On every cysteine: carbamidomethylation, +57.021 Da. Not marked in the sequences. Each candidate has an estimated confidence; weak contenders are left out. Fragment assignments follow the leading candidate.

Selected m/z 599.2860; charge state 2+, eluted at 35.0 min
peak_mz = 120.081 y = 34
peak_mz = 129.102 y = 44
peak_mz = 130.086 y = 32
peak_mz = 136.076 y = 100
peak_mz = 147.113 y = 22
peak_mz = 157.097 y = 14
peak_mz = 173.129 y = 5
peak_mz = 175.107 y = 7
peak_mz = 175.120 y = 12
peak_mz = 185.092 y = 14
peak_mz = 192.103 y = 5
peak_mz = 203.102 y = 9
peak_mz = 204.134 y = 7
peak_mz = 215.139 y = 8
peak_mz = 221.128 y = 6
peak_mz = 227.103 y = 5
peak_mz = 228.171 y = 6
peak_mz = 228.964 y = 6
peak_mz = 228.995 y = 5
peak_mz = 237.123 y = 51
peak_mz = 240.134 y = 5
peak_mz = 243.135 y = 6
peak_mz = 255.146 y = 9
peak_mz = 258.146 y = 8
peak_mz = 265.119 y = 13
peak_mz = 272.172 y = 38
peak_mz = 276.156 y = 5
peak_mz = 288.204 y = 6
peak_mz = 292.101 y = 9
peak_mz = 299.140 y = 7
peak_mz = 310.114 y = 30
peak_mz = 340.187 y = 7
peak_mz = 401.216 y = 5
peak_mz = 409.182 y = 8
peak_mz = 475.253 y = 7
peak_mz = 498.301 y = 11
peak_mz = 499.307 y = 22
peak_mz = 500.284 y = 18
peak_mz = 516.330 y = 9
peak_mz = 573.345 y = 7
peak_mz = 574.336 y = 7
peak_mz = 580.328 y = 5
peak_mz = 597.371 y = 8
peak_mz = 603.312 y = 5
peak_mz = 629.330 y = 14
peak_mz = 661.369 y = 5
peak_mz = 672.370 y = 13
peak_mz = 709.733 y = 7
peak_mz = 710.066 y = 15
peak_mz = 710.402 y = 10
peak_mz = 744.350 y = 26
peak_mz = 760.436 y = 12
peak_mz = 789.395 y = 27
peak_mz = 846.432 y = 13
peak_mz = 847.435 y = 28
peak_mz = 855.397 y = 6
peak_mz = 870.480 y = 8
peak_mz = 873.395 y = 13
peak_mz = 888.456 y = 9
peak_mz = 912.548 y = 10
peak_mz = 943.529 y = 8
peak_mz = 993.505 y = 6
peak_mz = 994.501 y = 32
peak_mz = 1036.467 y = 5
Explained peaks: y1-H2O+ at 129.102 | y1-NH3+ at 130.086 | y1+ at 147.113 | y2-H2O+ at 258.146 | y2+ at 276.156 | b3-H2O+ at 292.101 | b3+ at 310.114 | b4+ at 409.182 | y5+ at 475.253 | y6+ at 603.312 | y7+ at 789.395 | y8+ at 888.456
Best hit: GDHVWQAGAEK (99%)
Mods: none | Calculated monoisotopic mass: 1196.5574 Da | Mass error: +0.0 ppm | Intensity explained: 22% | Order not fixed by the main ion series: G1-H3, A7-A9

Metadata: Recorded for this sample: organism: Metallosphaera javensis; material: whole cells; treatment: none (host monoculture). The digesting enzyme was trypsin. Acquisition: HCD on Orbitrap Exploris 480.